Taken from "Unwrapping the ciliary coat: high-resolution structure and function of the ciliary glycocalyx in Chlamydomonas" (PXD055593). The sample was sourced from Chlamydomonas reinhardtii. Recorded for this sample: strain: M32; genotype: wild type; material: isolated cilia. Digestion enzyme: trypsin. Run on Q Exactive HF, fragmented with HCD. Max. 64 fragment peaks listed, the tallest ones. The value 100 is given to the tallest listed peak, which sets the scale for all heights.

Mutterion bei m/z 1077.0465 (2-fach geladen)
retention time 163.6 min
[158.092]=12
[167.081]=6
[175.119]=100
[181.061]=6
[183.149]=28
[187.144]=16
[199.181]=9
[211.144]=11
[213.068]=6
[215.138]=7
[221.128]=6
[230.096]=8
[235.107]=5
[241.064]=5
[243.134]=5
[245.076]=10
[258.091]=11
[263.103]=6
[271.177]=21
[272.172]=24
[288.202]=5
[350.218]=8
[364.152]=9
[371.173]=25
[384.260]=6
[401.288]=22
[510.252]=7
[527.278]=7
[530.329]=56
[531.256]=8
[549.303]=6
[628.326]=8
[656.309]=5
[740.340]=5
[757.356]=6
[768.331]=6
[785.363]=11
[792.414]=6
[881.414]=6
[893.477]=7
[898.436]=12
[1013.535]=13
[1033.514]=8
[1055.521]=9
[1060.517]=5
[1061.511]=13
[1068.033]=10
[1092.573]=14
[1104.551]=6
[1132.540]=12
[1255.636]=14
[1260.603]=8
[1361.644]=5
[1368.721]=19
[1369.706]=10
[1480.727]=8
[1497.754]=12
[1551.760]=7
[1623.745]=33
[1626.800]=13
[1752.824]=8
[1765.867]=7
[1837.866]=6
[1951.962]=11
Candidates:
1) C[+57.0215]PIREELYAQTFDELIR	very high, 99%
Elemental formula: C95H149N25O30S
Error: +7.5 ppm
Matched intensity: 79%
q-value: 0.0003
Termini: one end was not made by the enzyme
Order taken from the database: C1-P2, F12-D13
Fragment assignments:
- y1+, 175.119
- y4+, 530.329
- b13+, 1623.745
- int(PI-CO), 183.149
- b3+, 371.173
- y3+, 401.288
- y2-NH3+, 271.177
- y11+, 1368.721
- y9+, 1092.573
- y10+, 1255.636
- b8+, 1061.511
- y13+, 1626.800
- b9+, 1132.540
- y12+, 1497.754
- y1-NH3+, 158.092
- b7+, 898.436
- b6+, 785.363
- b2+, 258.091
- int(PI), 211.144
- prec-H2O++, 1068.033
- int(DE), 245.076
- int(TFD), 364.152
- y12-NH3+, 1480.727
- b10+, 1260.603
- y10++, 628.326
- b14+, 1752.824
- b8++, 531.256
- a2+, 230.096
- a8+, 1033.514
- b4-NH3+, 510.252
- int(EL-CO), 215.138
- b4+, 527.278
- y7+, 893.477
- y14-NH3+, 1765.867
- b6-NH3+, 768.331
- y3-NH3+, 384.260
- y6+, 792.414
- b7-NH3+, 881.414
- a9+, 1104.551
- int(FD), 263.103
- b11+, 1361.644
- int(YA), 235.107
- b5+, 656.309
- y2+, 288.202
- int(EL), 243.134